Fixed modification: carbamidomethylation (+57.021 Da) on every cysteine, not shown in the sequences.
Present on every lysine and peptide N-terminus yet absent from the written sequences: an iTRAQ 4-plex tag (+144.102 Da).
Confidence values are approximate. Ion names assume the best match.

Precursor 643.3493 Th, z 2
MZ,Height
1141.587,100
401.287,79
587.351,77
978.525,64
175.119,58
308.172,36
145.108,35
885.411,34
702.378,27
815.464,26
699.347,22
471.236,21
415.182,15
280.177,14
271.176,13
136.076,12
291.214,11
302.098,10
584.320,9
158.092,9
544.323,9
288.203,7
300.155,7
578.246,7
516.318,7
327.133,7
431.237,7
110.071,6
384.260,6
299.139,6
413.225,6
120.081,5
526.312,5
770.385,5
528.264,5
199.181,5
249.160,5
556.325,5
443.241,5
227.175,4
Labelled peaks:
y(1) 175.12
y(2) 288.20
y(3) 401.29
y(4) 516.32
y(5) 587.35
y(6) 702.38
y(7) 815.46
y(8) 978.53
b(1) 308.17
b(2) 471.24
b(3) 584.32
b(4) 699.35
b(5) 770.39
b(6) 885.41
y(1)-NH3 158.09
y(2)-NH3 271.18
y(3)-NH3 384.26
a(1) 280.18
a(2) 443.24
a(3) 556.33
int(LL-CO) 199.18
int(LL) 227.18
int(IDA) 300.16
int(DAD) 302.10
int(IDAD) 415.18
imm. Y 136.08
intact tag 145.11
Proposed sequence: YYIDADLLR
Confidence: 99%
Monoisotopic mass: 1284.6836 Da
Precursor mass error: +0.4 ppm
Explained intensity: 77%
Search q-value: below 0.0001

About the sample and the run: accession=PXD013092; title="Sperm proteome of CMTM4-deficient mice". Sample: Mus musculus. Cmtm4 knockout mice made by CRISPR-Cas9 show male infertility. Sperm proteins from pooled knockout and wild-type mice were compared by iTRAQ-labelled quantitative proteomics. Recorded for this sample: material: sperm; itraq mix: Cmtm4 knockout and wild type. Digest: trypsin. MS instrument: Q Exactive.